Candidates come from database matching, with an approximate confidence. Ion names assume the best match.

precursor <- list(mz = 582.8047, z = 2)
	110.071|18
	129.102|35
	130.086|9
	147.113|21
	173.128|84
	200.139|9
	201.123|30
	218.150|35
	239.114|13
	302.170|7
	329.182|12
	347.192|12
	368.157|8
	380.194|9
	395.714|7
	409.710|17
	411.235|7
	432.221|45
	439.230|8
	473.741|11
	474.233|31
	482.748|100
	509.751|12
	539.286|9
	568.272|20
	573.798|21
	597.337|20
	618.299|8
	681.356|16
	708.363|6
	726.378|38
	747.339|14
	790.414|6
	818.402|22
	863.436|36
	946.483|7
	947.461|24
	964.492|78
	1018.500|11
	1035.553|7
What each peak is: 147.113 -> y1 +K, 218.150 -> y2 +A, 347.192 -> y3 +E, 597.337 -> y5 +LH, 726.378 -> y6 +E, 863.436 -> y7 +H, 432.221 -> y7(2+), 964.492 -> y8 +T, 482.748 -> y8(2+), 539.286 -> y9(2+) +I, 201.123 -> b2 +SI, 302.170 -> b3 +T, 439.230 -> b4 +H, 568.272 -> b5 +E, 681.356 -> b6 +L, 409.710 -> b7(2+) +H, 947.461 -> b8 +E, 474.233 -> b8(2+), 1018.500 -> b9 +A, 509.751 -> b9(2+), 129.102 -> y1-18, 130.086 -> y1-17, 200.139 -> y2-18, 329.182 -> y3-18, 708.363 -> y6-18, 946.483 -> y8-18, 473.741 -> y8-18(2+), 173.128 -> a2, 411.235 -> a4, 573.798 -> precursor-18(2+), 239.114 -> int. TH, 368.157 -> int. THE, 380.194 -> int. HEL, 110.071 -> H immonium
Ranked matches:
1. SITHELHEAK (almost certain, 99%)
PTMs: none; Calculated mass: 1163.5935 Da; Precursor mass error: +1.2 ppm; From protein: DNA gyrase subunit B (gyrB, B2URM5); Protein's organism: Akkermansia muciniphila; Precursor neutral mass: 1163.595 Da; Order not shown by the fragments: none

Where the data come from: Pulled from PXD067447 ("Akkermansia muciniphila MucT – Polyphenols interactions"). Taxon: Akkermansia muciniphila ATCC BAA-835. The proteins were cleaved with trypsin. Instrument used: Orbitrap Exploris 480. Fragmentation used: HCD.